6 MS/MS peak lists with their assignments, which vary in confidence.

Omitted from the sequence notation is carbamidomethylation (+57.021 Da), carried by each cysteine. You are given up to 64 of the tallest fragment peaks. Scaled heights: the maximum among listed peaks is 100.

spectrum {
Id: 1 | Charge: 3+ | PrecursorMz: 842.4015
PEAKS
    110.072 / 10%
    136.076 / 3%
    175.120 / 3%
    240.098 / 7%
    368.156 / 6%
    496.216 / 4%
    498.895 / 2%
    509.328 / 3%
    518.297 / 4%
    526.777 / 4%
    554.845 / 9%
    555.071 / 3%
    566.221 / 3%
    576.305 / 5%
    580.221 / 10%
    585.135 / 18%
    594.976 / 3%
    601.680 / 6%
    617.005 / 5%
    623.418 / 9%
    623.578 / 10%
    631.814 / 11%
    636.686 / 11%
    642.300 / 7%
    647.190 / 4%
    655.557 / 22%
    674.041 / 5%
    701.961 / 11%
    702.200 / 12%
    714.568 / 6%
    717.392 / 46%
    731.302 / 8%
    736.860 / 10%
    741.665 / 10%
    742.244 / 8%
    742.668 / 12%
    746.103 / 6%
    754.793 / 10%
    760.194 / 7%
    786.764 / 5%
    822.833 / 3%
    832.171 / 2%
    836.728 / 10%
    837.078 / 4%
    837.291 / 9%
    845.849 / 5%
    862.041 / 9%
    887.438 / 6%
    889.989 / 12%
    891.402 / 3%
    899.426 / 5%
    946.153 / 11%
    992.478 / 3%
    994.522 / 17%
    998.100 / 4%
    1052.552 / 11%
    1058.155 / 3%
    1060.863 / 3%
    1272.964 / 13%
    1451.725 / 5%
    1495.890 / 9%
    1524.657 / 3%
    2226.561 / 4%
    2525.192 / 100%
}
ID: (pyro)-QQQQQQHQGPQSSPTHPSSSAIR (0.90)
PTMs: cyclisation to pyroglutamate on the N-terminus; Calculated monoisotopic mass: 2524.1803 Da; Mass error: +0.9 ppm; Bond coverage: 8 of 22; Protein's organism: Trypanosoma brucei
Assigned peaks: 175.120 is y1 | 717.392 is y7 | 1052.552 is y10 | 526.777 is y10(2+) | 1451.725 is y14 | 887.438 is y17(2+) | 240.098 is b2 | 368.156 is b3 | 496.216 is b4 | 836.728 is p-17(3+) | 2525.192 is p | 110.072 is immonium H

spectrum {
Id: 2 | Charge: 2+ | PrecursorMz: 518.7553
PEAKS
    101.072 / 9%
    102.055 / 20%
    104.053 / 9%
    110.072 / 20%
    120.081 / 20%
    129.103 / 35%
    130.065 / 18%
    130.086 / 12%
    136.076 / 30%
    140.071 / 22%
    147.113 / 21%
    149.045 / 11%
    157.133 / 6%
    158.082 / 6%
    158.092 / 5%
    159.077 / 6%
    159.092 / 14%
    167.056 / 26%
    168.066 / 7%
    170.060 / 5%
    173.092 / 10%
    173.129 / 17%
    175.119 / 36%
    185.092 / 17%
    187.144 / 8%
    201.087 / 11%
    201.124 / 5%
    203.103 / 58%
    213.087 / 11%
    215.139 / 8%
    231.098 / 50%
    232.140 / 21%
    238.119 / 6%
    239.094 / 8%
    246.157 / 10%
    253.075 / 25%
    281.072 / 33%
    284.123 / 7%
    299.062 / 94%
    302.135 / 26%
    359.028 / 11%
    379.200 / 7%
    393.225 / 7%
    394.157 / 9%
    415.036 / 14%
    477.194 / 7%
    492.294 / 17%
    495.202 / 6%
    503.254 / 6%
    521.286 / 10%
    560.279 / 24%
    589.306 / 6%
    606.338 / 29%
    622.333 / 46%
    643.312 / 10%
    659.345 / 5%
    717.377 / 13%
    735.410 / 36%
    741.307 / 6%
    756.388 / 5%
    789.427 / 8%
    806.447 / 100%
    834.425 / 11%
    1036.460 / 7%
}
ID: ETAENFLGR (0.90)
PTMs: none; Calculated monoisotopic mass: 1035.4985 Da; Mass error: -2.4 ppm; Bond coverage: 6 of 8; Protein's organism: Trypanosoma brucei
Assigned peaks: 175.119 is y1 | 232.140 is y2 | 492.294 is y4 | 606.338 is y5 | 231.098 is b2 | 302.135 is b3 | 158.092 is y1-17 | 589.306 is y5-17 | 213.087 is b2-18 | 284.123 is b3-18 | 102.055 is a1 | 203.103 is a2 | 120.081 is immonium F

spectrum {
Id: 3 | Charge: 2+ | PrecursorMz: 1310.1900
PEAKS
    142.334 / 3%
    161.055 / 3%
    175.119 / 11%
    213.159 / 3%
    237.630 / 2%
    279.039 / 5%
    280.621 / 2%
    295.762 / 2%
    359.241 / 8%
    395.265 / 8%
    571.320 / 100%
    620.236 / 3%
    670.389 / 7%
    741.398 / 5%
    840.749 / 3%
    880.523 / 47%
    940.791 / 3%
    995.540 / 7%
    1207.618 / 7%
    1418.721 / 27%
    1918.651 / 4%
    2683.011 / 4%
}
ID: VLLSVCSLLTDPNPDDPLVPDIAR (0.90)
PTMs: only the fixed ones; Calculated monoisotopic mass: 2618.3626 Da; Mass error: +1.1 ppm; Bond coverage: 9 of 23; Protein's organism: Trypanosoma brucei
Assigned peaks: 175.119 is y1 | 359.241 is y3 | 571.320 is y5 | 670.389 is y6 | 880.523 is y8 | 995.540 is y9 | 1207.618 is y11 | 1418.721 is y13 | 213.159 is b2 | 395.265 is b4-18 | 741.398 is b7-18

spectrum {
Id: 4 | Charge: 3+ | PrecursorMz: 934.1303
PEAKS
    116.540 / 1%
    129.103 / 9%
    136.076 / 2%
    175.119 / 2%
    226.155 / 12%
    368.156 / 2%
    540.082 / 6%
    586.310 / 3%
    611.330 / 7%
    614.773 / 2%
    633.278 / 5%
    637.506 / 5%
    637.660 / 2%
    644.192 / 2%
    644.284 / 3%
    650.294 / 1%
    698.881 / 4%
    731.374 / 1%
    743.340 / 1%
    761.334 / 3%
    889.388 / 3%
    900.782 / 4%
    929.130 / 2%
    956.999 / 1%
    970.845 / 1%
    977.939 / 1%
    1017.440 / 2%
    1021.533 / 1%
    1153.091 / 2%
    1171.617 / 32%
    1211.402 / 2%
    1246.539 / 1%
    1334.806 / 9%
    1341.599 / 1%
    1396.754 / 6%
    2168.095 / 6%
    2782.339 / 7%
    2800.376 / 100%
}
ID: (pyro)-QQQQHQQQQTSAPKPMLVNEALER (0.90)
PTMs: cyclisation to pyroglutamate on the N-terminus; Calculated monoisotopic mass: 2799.3722 Da; Mass error: -1.1 ppm; Bond coverage: 11 of 23; Protein's organism: Trypanosoma brucei
Assigned peaks: 175.119 is y1 | 731.374 is y6 | 1171.617 is y10 | 586.310 is y10(2+) | 1396.754 is y12 | 698.881 is y12(2+) | 2168.095 is y19 | 1153.091 is y20(2+) | 368.156 is b3 | 633.278 is b5 | 761.334 is b6 | 889.388 is b7 | 1017.440 is b8 | 1246.539 is b10 | 614.773 is b10-18(2+) | 2800.376 is p

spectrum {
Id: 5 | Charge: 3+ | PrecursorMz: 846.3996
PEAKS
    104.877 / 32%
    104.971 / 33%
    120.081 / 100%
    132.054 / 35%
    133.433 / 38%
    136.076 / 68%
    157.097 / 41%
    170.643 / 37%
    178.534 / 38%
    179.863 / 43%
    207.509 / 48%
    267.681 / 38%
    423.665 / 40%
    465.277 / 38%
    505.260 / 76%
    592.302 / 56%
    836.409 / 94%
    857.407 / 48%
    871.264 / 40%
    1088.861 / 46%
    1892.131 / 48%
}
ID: AEVSDVANAVLNGADCVM(ox)LSGETAK (0.60)
Assigned peaks: 505.260 is y5 | 592.302 is y6 | 857.407 is b9

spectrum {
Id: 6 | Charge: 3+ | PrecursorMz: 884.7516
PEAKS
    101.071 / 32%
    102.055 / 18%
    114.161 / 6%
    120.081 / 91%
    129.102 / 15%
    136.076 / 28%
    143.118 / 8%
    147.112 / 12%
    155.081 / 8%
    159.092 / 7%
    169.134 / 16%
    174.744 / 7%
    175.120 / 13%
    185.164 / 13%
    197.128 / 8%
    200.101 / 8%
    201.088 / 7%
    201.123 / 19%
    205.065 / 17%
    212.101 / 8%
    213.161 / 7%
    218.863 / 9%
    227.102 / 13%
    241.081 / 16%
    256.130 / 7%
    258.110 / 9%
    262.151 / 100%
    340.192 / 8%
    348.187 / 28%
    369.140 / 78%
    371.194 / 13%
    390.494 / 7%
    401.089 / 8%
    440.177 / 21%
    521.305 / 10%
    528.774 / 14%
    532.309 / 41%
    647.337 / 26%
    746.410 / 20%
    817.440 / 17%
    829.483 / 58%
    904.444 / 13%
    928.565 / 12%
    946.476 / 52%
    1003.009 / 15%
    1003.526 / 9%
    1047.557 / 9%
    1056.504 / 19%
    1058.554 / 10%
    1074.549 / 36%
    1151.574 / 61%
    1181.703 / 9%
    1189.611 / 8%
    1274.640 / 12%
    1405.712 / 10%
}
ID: EEQAFDVSSHFTSIQEAVDALNSK (0.90)
PTMs: none; Calculated monoisotopic mass: 2651.2351 Da; Mass error: -0.8 ppm; Bond coverage: 9 of 23; Protein's organism: Trypanosoma brucei
Assigned peaks: 147.112 is y1 | 348.187 is y3 | 532.309 is y5 | 647.337 is y6 | 746.410 is y7 | 817.440 is y8 | 946.476 is y9 | 1074.549 is y10 | 1274.640 is y12 | 129.102 is y1-18 | 528.774 is y10-18(2+) | 241.081 is b2-18 | 369.140 is b3-18 | 440.177 is b4-18 | 102.055 is a1 | 200.101 is int QA | 201.088 is int EA | 201.123 is int SI | 258.110 is int EQ | 371.194 is int IQE | 101.071 is immonium Q | 120.081 is immonium F

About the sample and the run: This sample is of Trypanosoma brucei origin. Enzyme used for proteolysis: trypsin. Tandem mass spectra were obtained on Q Exactive. Fragments with a clear isotope pattern were recalculated as singly charged ions.